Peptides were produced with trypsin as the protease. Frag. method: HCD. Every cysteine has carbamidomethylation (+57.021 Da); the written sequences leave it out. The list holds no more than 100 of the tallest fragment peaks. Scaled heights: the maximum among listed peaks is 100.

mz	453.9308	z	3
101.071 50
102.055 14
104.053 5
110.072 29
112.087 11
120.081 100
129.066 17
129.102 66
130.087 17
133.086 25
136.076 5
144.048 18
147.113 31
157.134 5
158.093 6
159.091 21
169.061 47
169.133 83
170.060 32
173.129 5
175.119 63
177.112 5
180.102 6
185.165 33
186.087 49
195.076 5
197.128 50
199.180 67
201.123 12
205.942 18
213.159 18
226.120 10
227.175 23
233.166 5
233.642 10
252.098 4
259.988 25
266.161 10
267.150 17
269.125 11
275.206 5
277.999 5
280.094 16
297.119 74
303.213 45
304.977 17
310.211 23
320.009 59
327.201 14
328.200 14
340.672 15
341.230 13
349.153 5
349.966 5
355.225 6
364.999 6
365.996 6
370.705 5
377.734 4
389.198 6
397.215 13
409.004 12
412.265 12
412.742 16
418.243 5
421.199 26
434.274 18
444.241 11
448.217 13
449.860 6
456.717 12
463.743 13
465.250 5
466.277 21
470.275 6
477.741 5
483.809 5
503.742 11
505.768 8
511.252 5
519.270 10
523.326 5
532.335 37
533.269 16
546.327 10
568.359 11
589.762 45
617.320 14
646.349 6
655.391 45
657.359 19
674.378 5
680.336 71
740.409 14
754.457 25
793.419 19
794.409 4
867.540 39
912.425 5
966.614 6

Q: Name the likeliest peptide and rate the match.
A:
1) [Gln->pyro-Glu]-QGQPVLVSGVHKK (very strong)

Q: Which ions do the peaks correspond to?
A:
147.113	y1 +K
275.206	y2 +K
412.265	y3 +H
568.359	y5 +GV
655.391	y6 +S
328.200	y6^2
754.457	y7 +V
377.734	y7^2
867.540	y8 +L
434.274	y8^2
966.614	y9 +V
483.809	y9^2
532.335	y10^2 +P
355.225	y10^3
169.061	b2 +[Gln->pyro-Glu]-QG
297.119	b3 +Q
129.102	y1-H2O
130.087	y1-NH3
523.326	y10-H2O^2
280.094	b3-NH3
269.125	a3
310.211	PVL internal
101.071	immonium Q
110.072	immonium H